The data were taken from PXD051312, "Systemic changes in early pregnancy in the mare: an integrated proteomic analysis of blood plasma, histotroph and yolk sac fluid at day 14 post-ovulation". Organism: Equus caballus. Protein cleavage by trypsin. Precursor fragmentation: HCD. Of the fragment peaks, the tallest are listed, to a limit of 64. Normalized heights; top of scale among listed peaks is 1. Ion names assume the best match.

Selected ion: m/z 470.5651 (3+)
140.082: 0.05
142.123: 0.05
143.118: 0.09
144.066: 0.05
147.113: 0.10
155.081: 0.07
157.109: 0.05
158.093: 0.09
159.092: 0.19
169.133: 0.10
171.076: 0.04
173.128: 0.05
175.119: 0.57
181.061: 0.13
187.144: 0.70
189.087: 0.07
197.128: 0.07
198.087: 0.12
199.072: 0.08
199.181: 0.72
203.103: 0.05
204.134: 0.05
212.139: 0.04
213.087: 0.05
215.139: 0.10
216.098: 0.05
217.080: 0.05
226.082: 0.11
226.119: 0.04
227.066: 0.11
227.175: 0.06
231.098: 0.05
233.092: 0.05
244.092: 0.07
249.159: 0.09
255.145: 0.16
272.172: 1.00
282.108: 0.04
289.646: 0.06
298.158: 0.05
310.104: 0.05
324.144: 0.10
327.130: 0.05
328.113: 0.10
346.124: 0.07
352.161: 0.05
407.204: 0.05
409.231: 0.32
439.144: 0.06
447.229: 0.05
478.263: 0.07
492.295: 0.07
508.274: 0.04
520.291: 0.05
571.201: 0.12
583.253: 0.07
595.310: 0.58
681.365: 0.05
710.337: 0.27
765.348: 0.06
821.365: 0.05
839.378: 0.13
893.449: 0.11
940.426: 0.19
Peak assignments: 175.119 [y1], 272.172 [y2], 409.231 [y3], 595.310 [y4], 298.158 [y4++], 710.337 [y5], 839.378 [y6], 940.426 [y7], 227.175 [b2], 157.109 [y1-H2O], 158.093 [y1-NH3], 255.145 [y2-NH3], 289.646 [y4-NH3++], 821.365 [y6-H2O], 583.253 [y9-H2O++], 199.181 [a2], 189.087 [DT-CO internal], 199.072 [DT-H2O internal], 203.103 [TE-CO internal], 213.087 [TE-H2O internal], 216.098 [QD-CO internal], 217.080 [DT internal], 231.098 [TE internal], 244.092 [QD internal], 324.144 [WH internal], 328.113 [DTE-H2O internal], 346.124 [DTE internal], 159.092 [immonium W]
Top candidate: LIQDTEDWHPR (99%)
Molecular formula: C62H92N18O20; Precursor error: -0.0 ppm; Share of listed intensity explained: 63%; Bonds covered: 8 of 10; Source protein: PDZ and LIM domain 5 (PDLIM5, A0A5F5PHG7); Protein positions: 161-171; Taxon: Equus caballus; Neutral mass: 1408.673 Da; Order not shown by the fragments: Q3-D4